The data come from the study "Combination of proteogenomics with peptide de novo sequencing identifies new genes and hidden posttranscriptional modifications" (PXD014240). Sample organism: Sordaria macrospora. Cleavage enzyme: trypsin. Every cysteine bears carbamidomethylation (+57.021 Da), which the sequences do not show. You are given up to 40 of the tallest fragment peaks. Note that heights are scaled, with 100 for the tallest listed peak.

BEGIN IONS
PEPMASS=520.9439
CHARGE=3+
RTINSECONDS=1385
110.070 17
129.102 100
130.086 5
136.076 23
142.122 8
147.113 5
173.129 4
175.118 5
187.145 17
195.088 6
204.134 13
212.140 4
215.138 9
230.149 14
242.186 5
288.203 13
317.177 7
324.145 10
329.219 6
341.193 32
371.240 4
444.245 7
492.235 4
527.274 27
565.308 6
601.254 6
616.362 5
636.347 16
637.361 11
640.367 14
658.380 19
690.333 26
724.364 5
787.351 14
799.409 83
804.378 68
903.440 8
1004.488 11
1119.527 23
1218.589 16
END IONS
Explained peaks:
- 147.113: y1
- 204.134: y2
- 341.193: y3
- 527.274: y4
- 690.333: y5
- 804.378: y6
- 903.440: y7
- 1004.488: y8
- 1119.527: y9
- 1218.589: y10
- 724.364: y12^2
- 215.138: b2
- 658.380: b6
- 129.102: y1-18
- 130.086: y1-17
- 787.351: y6-17
- 640.367: b6-18
- 187.145: a2
- 195.088: int(HG)
- 212.140: int(TK-18)
- 230.149: int(TK)
- 324.145: int(WH)
- 329.219: int(TKV)
- 444.245: int(TKVD)
- 601.254: int(NYWH)
- 110.070: Imm-H
- 136.076: Imm-Y
ID: ITKVDTVNYWHGK (99%)
Precursor mass error: +0.2 ppm
Share of listed intensity explained: 74%
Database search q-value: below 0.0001
Precursor neutral mass: 1559.810 Da